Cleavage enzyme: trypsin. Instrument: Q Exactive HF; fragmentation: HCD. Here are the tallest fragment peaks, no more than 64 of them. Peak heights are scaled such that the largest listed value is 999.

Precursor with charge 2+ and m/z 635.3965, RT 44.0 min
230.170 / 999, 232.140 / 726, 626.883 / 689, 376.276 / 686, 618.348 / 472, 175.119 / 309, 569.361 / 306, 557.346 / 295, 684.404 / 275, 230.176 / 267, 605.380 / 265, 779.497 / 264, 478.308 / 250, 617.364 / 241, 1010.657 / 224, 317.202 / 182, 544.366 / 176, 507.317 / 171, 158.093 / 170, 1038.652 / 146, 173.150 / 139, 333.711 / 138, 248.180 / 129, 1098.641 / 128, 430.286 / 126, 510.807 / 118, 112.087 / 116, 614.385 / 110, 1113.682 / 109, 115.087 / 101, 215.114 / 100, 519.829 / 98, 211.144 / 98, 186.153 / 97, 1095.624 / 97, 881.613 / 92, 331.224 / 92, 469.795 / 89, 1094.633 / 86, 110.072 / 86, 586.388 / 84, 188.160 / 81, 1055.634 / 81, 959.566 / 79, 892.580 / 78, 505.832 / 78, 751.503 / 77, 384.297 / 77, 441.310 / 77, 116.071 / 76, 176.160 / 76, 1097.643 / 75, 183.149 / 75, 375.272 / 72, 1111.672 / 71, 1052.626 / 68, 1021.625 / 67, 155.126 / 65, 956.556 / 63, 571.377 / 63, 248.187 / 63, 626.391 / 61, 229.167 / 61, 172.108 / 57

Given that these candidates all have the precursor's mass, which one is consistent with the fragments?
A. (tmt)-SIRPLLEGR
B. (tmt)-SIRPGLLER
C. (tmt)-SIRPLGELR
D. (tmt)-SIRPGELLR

A, i.e. (tmt)-SIRPLLEGR.

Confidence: 0.98
Peaks accounted for: R-NH3 immonium = 112.087 | y1-NH3 = 158.093 | y1 = 175.119 | y2-NH3 = 215.114 | cleaved tag = 230.170 | y2 = 232.140 | b1 = 317.202 | b4-NH3++ = 333.711 | b2 = 430.286 | b7++ = 519.829 | b3-NH3 = 569.361 | b3 = 586.388 | p-H2O++ = 626.391 | p-NH3++ = 626.883 | y6 = 684.404 | b5-NH3 = 779.497 | b6-NH3 = 892.580 | a7 = 1010.657 | b7-NH3 = 1021.625 | b7 = 1038.652